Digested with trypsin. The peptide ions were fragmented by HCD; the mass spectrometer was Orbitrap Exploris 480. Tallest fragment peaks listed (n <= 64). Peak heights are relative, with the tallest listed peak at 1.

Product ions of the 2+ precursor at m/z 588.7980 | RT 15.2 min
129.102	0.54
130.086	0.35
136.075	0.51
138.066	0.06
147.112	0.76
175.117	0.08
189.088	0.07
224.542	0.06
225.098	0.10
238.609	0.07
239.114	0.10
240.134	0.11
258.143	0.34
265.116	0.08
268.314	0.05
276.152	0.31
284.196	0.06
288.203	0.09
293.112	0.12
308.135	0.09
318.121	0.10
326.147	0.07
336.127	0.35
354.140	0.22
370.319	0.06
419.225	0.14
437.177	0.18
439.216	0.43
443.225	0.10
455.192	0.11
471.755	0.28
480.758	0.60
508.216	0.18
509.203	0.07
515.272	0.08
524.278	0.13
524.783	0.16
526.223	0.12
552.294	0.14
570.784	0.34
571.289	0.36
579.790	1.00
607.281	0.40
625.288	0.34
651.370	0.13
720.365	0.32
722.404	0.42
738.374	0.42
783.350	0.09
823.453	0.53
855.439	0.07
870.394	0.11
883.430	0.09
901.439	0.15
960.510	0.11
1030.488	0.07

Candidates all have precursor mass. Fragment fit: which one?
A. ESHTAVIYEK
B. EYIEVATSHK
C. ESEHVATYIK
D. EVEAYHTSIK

A fits best.

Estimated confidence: 0.99
Ion assignments: y1-H2O 129.102 | y1-NH3 130.086 | imm Y 136.075 | y1 147.112 | a2 189.088 | int(SH) 225.098 | int(HT) 239.114 | y2-H2O 258.143 | int(YE-CO) 265.116 | y2 276.152 | int(AVI) 284.196 | int(YE) 293.112 | a3 326.147 | b3-H2O 336.127 | b3 354.140 | b4-H2O 437.177 | y3 439.216 | b4 455.192 | y8-H2O++ 471.755 | y8++ 480.758 | b5-H2O 508.216 | y9-H2O++ 515.272 | y9++ 524.278 | y9++ isotope 524.783 | b5 526.223 | y4 552.294 | p-H2O++ 579.790 | b6-H2O 607.281 | b6 625.288 | y5 651.370 | b7-H2O 720.365 | y6 722.404 | b7 738.374 | y7 823.453 | b8-H2O 883.430 | b8 901.439 | y8 960.510 | b9 1030.488